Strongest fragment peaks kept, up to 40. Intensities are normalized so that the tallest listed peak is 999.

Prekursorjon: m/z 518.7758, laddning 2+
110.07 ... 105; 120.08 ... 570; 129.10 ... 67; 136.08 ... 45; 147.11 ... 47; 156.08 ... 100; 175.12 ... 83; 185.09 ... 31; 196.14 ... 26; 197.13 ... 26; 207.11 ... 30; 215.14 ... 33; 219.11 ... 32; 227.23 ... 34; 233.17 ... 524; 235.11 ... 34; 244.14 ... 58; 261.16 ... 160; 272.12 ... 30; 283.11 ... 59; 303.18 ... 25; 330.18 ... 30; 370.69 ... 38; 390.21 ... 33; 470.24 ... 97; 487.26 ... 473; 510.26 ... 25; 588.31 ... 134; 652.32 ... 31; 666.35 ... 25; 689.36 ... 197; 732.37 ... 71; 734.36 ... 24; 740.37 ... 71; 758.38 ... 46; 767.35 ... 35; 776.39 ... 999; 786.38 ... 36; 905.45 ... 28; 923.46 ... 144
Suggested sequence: LFSTTPGGTR (0.99)
Modified residues: none | Molecular formula: C45H73N13O15 | Intensity explained: 79% | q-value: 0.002 | Termini: one end was not made by the enzyme | Stretches of unproven order: G7-T9
Annotated peaks:
110.07 ... 105 "?"; 120.08 ... 570 "Imm-F"; 129.10 ... 67 "?"; 136.08 ... 45 "?"; 147.11 ... 47 "?"; 156.08 ... 100 "?"; 175.12 ... 83 "y1"; 185.09 ... 31 "?"; 196.14 ... 26 "?"; 197.13 ... 26 "?"; 207.11 ... 30 "internal-FS-CO"; 215.14 ... 33 "?"; 219.11 ... 32 "?"; 227.23 ... 34 "?"; 233.17 ... 524 "a2"; 235.11 ... 34 "internal-FS"; 244.14 ... 58 "y5 2+"; 261.16 ... 160 "b2"; 272.12 ... 30 "?"; 283.11 ... 59 "?"; 303.18 ... 25 "?"; 330.18 ... 30 "b3-H2O"; 370.69 ... 38 "?"; 390.21 ... 33 "y4"; 470.24 ... 97 "y5-NH3"; 487.26 ... 473 "y5"; 510.26 ... 25 "p-NH3 2+"; 588.31 ... 134 "y6"; 652.32 ... 31 "?"; 666.35 ... 25 "?"; 689.36 ... 197 "y7"; 732.37 ... 71 "?"; 734.36 ... 24 "?"; 740.37 ... 71 "?"; 758.38 ... 46 "y8-H2O"; 767.35 ... 35 "?"; 776.39 ... 999 "y8"; 786.38 ... 36 "?"; 905.45 ... 28 "y9-H2O"; 923.46 ... 144 "y9"

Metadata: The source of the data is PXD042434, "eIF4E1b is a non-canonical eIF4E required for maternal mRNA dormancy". Sample source (organism): Danio rerio. Anti-GFP agarose immunoprecipitation from oocyte or embryo lysates, on-bead tryptic digestion; nanoLC (PepMap C18, 120 min gradient) on Orbitrap Exploris 480 or Orbitrap Eclipse with FAIMS, data-dependent acquisition. Proteins were subjected to digestion with trypsin. Fragmentation was done with HCD.